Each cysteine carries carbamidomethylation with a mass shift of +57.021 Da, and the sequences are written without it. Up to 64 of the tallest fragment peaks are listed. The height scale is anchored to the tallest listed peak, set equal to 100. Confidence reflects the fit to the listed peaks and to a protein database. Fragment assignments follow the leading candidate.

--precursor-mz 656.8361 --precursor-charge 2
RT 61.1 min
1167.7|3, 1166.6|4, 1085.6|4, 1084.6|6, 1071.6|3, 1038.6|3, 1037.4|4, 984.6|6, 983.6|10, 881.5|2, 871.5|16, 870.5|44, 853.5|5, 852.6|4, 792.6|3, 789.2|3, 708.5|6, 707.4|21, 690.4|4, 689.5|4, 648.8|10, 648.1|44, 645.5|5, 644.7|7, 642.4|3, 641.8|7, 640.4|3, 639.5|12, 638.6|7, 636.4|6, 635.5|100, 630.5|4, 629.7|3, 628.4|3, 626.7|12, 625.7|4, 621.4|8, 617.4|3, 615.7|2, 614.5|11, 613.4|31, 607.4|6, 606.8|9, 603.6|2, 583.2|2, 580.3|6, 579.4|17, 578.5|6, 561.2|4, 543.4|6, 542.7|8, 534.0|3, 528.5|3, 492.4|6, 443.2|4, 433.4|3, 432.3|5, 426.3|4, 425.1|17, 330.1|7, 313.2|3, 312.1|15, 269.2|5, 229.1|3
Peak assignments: b3 (229.1), b4-H2O (312.1), b4 (330.1), b5-H2O (425.1), b5-H2O isotope (426.3), y3 (432.3), y7 2+ (492.4), y8 2+ (542.7), y4 (579.4), y4 isotope (580.3), y10 2+ (606.8), precursor-H2O 2+ (648.1), y5-H2O (689.5), y5 (707.4), y5 isotope (708.5), y6-H2O (852.6), y6 (870.5), y6 isotope (871.5), b8 (881.5), y7 (983.6), y7 isotope (984.6), y8 (1084.6), y8 isotope (1085.6), b10 (1166.6), b10 isotope (1167.7)
Assignment: [+43.0058]-GGATLYQFREK
Confidence: likely, 75%
Neutral mass: 1311.658 Da

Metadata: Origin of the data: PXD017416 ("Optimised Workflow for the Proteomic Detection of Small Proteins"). This one is from Bacillus subtilis subsp. subtilis str. 168. Sample conditions: strain: 168 trp+; material: cells; extract: Lys-C digest; method: LTQ Orbitrap Elite, CID. Fragmentation by CID. Fragment masses are of low resolution, good to about 0.5 m/z.